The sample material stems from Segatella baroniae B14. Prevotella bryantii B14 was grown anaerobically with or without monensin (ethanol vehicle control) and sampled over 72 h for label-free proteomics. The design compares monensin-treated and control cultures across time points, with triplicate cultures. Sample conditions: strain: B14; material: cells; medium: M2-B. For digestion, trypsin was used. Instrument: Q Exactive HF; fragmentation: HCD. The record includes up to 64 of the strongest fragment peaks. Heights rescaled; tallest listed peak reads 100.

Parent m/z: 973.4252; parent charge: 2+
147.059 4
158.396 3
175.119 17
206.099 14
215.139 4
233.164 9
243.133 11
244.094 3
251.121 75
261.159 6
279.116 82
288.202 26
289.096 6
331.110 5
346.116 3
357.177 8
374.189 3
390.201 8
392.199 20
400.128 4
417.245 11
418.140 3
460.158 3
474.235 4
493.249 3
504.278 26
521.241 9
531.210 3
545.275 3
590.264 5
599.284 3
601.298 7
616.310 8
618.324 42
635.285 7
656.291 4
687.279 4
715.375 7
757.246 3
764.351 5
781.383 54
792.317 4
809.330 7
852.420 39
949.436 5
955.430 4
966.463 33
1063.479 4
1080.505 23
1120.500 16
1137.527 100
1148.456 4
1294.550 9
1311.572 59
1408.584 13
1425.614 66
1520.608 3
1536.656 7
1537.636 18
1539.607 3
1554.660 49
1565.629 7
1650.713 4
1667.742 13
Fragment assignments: {"y1": 175.12, "internal IE-CO": 215.14, "internal FI-CO": 233.16, "internal IE": 243.13, "internal EN": 244.09, "a2": 251.12, "internal FI": 261.16, "b2": 279.12, "y2": 288.20, "internal NC(pam)": 289.10, "internal NC(pam)G": 346.12, "internal IEN": 357.18, "b3-H2O": 374.19, "internal FIE": 390.20, "b3": 392.20, "internal ENC(pam)-H2O": 400.13, "y3": 417.25, "internal ENC(pam)": 418.14, "internal NC(pam)GN": 460.16, "a4": 493.25, "y4": 504.28, "b4": 521.24, "y5-NH3": 601.30, "y5": 618.32, "b5": 635.29, "y11++": 656.29, "y6-NH3": 764.35, "y6": 781.38, "b6": 809.33, "y7": 852.42, "y8-NH3": 949.44, "y8": 966.46, "y9-NH3": 1063.48, "y9": 1080.51, "y10-NH3": 1120.50, "y10": 1137.53, "b10-NH3": 1148.46, "y11-NH3": 1294.55, "y11": 1311.57, "y12-NH3": 1408.58, "y12": 1425.61, "y13-H2O": 1536.66, "y13-NH3": 1537.64, "y13": 1554.66, "y14-NH3": 1650.71, "y14": 1667.74}
Best candidate: MFIENC(pam)GNNAYNSEIR (90%)
Calculated mass: 1944.8458 Da | Precursor mass error: -5.1 ppm | Intensity explained: 91% | Backbone bonds with an ion: 14 of 15 | Protein: Putative outer membrane protein (PBR_0630, D8DZM3) | Species: Segatella baroniae | Precursor neutral mass: 1944.836 Da